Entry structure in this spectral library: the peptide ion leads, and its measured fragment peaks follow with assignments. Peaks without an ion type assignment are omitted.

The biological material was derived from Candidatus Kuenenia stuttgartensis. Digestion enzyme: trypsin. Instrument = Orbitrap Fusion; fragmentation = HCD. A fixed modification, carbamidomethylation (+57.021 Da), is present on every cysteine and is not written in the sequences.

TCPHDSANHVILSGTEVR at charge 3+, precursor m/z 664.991
175.120 7 [y1]
207.125 3 [internal PH-CO]
234.092 8 [a2]
235.120 11 [internal PH]
262.087 26 [b2]
274.189 16 [y2]
350.148 4 [internal PHD]
501.699 3 [b9-H2O^2]
510.704 45 [b9^2]
560.239 19 [b10^2]
561.302 13 [y5]
577.967 9 [y16^3]
616.780 7 [b11^2]
622.261 9 [internal PHDSAN]
648.334 38 [y6]
691.877 3 [y13^2]
749.391 9 [y14^2]
761.419 56 [y7]
809.406 9 [y15-NH3^2]
817.920 11 [y15^2]
857.441 5 [y16-H2O^2]
857.937 8 [y16-NH3^2]
866.447 50 [y16^2]
874.504 100 [y8]
883.341 23 [b8]
973.573 18 [y9]
1020.401 6 [b9]
1110.633 4 [y10]
1224.674 3 [y11]
1497.770 3 [y14]
Est. probability: 99%

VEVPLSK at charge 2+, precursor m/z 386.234
129.103 12 [y1-H2O]
130.087 4 [y1-NH3]
147.114 8 [y1]
169.135 5 [internal VP-CO]
183.150 19 [internal PL-CO]
197.130 10 [internal VP]
201.125 70 [a2]
211.109 2 [b2-H2O]
211.145 16 [internal PL]
216.136 13 [y2-H2O]
217.120 1 [y2-NH3]
222.646 4 [y4^2]
229.120 63 [b2]
234.146 59 [y2]
280.167 3 [internal PLS-H2O]
298.178 19 [internal PLS]
308.162 3 [internal EVP-H2O]
310.214 4 [internal VPL]
326.173 3 [internal EVP]
328.188 1 [b3]
329.220 2 [y3-H2O]
347.231 14 [y3]
397.247 4 [internal VPLS]
426.273 10 [y4-H2O]
439.258 1 [internal EVPL]
444.284 100 [y4]
525.343 7 [y5-H2O]
543.353 31 [y5]
654.386 7 [y6-H2O]
672.397 14 [y6]
Est. probability: 99%

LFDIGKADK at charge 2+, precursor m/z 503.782
120.082 23 [immonium F]
129.103 100 [y1-H2O]
130.087 6 [y1-NH3]
147.114 14 [y1]
233.166 21 [a2]
244.131 13 [y2-H2O]
261.162 4 [b2]
262.141 6 [y2]
376.187 8 [b3]
447.242 4 [y8^2]
518.296 10 [y5]
631.380 13 [y6]
746.410 24 [y7]
893.478 10 [y8]
Est. probability: 99%

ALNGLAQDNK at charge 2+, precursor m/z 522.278
129.103 13 [y1-H2O]
147.114 5 [y1]
157.134 100 [a2]
171.114 2 [internal GL]
172.073 11 [internal NG]
185.130 33 [b2]
200.104 5 [internal AQ]
228.135 7 [internal LN]
244.094 2 [internal QD]
244.130 4 [y2-NH3]
261.157 23 [y2]
285.157 19 [internal LNG]
299.173 4 [b3]
315.131 4 [internal AQD]
339.168 8 [b4-NH3]
356.195 15 [b4]
359.158 4 [y3-NH3]
376.185 20 [y3]
421.214 3 [y8-H2O^2]
486.233 6 [y4-H2O]
487.217 12 [y4-NH3]
504.244 16 [y4]
558.254 5 [y5-NH3]
575.281 72 [y5]
688.366 16 [y6]
728.362 3 [y7-NH3]
745.388 49 [y7]
841.419 3 [y8-H2O]
842.404 27 [y8-NH3]
859.431 78 [y8]
955.490 3 [y9-NH3]
Est. probability: 99%